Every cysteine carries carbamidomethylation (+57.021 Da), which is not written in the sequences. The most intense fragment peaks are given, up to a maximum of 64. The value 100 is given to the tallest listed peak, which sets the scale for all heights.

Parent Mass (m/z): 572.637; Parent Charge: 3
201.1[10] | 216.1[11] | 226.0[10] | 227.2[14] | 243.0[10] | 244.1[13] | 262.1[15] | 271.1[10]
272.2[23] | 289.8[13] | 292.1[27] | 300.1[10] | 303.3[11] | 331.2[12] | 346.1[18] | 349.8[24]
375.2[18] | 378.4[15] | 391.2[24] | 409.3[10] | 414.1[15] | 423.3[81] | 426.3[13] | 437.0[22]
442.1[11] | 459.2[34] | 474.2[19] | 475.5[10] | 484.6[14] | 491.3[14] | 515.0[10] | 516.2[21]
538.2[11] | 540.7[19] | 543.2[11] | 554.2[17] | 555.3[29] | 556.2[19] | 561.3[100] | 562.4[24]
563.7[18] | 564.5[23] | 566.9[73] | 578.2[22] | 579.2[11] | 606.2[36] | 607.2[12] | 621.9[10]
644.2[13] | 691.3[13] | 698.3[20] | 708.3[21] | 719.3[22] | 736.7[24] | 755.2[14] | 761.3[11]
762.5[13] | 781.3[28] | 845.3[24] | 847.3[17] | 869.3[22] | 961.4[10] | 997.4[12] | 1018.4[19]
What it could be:
1. SRSQFLQNGHSVLSR (99%)
Share of listed intensity explained: 45% | Backbone bonds with an ion: 12 of 14 | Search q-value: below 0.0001 | Organism: Bacillus subtilis
Annotation: y2 at 262.1, y3 at 375.2, y4 at 474.2, y5 at 561.3, y6 at 698.3, y7++ at 378.4, y8 at 869.3, y9 at 997.4, y13++ at 736.7, b2 at 244.1, b3 at 331.2, b4 at 459.2, b5 at 606.2, b7 at 847.3, b8 at 961.4, b9 at 1018.4, b11++ at 621.9, y5-H2O at 543.2, b2-H2O at 226.0, a2 at 216.1, a6 at 691.3, b10++ or a5 at 578.2, p-H2O+++ at 566.9, y5 13C at 562.4, b5 13C at 607.2

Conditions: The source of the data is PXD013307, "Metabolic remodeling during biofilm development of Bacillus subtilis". The biological source of the sample is Bacillus subtilis subsp. subtilis NCIB 3610 = ATCC 6051 = DSM 10. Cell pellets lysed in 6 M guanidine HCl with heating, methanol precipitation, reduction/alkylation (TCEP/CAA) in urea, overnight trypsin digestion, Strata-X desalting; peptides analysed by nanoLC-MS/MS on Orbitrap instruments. Sample details: strain: NCIB 3610; material: pellicle biofilm cells; time: 28 h. Cleavage enzyme: trypsin. Frag. method: HCD. MS2 resolution: low (0.5 m/z tolerance).